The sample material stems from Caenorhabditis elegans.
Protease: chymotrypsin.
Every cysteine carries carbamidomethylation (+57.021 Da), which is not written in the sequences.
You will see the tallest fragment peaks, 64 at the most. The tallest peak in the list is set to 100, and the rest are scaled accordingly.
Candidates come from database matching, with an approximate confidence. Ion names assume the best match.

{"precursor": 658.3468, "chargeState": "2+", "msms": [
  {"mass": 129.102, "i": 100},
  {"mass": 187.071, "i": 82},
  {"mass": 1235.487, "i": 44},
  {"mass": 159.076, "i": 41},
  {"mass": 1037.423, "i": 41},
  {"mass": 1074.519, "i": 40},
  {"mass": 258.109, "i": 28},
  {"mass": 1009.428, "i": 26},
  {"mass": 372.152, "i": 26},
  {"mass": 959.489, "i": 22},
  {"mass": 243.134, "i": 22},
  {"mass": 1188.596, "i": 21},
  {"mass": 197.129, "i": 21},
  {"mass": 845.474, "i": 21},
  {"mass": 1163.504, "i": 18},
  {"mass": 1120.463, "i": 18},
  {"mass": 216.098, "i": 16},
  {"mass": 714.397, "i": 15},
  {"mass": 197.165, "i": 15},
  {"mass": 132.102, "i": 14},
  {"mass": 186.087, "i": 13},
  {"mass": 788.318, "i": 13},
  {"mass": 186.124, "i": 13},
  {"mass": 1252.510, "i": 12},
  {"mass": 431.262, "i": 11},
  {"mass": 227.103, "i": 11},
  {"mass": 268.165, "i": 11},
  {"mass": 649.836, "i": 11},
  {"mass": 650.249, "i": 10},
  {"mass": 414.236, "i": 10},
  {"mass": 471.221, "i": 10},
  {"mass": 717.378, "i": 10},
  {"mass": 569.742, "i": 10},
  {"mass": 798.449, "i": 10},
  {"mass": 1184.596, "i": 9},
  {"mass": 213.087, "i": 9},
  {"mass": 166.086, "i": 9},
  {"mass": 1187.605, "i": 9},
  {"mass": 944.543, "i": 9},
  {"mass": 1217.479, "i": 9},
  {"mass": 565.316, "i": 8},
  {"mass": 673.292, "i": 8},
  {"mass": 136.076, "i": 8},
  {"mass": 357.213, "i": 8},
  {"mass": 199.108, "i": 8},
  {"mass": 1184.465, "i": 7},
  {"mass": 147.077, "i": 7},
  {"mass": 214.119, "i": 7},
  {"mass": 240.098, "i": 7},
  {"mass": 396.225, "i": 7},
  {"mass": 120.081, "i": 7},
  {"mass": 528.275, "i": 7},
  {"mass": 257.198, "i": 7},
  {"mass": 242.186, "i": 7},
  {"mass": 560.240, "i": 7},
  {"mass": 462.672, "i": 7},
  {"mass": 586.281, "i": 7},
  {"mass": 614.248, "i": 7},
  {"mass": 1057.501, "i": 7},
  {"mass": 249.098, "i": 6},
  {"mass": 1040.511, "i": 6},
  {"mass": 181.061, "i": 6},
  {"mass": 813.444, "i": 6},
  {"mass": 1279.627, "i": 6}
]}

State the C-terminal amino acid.
Leucine or isoleucine, L/I.

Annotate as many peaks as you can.
b2 (187.071) | a2 (159.076) | b3 (258.109) | b4 (372.152) | y2-H2O (243.134) | y7 (845.474) | y1 (132.102) | p-NH3²⁺ (649.836) | y7-H2O²⁺ (414.236) | b5 (471.221) | y6 (717.378) | b8 (798.449) | b11 (1184.596) | y8 (944.543) | y10²⁺ (565.316) | b3-H2O (240.098) | b10²⁺ (528.275)

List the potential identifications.
DAANVKKAQEEL (near certain)

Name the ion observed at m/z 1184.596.
m/z 1184.596: b11, the first 11 residues (DAANVKKAQEE), charge 1+.